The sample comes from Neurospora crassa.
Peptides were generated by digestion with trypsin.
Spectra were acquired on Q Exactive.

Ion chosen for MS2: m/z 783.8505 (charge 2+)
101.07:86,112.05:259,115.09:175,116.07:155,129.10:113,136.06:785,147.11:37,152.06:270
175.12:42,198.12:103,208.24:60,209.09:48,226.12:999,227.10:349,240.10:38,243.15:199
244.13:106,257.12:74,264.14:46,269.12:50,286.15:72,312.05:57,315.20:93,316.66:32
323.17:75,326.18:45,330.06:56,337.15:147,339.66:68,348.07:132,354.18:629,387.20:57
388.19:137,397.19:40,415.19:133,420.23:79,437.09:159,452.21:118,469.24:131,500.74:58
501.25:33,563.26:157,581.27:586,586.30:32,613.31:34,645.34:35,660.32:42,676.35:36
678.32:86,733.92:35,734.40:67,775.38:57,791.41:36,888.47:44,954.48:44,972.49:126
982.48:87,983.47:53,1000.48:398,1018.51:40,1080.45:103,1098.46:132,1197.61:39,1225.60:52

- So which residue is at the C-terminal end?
  Proline, symbol P.

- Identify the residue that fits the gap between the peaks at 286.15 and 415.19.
  That is a gap of 129.04, so it matches glutamate (E) (residue mass 129.04).

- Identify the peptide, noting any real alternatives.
  EREPS[Phospho]PPPQPQQP (prob. 99%)

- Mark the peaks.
  101.07: imm(Q), 116.07: y1, 226.12: y2-18, 227.10: y2-17, 244.13: y2, 269.12: b2-17, 286.15: b2, 323.17: int(PPQ), 339.66: b6-98^2, 354.18: y3-18, 387.20: a3, 388.19: b7-98^2, 397.19: b3-18, 415.19: b3, 420.23: int(PPPQ), 452.21: y4-17, 469.24: y4, 500.74: b9-98^2, 581.27: b5-98, 613.31: b11-98^2, 678.32: b6-98, 775.38: b7-98, 791.41: y7, 888.47: y8, 1000.48: b9-98, 1080.45: b9-18, 1098.46: b9, 1225.60: b11-98

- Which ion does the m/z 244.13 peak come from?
  m/z 244.13: y2, the last 2 residues (QP), charge 1+.

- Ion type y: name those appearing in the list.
  y1, y2, y4, y7 and y8.

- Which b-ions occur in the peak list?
  b2, b3 and b9.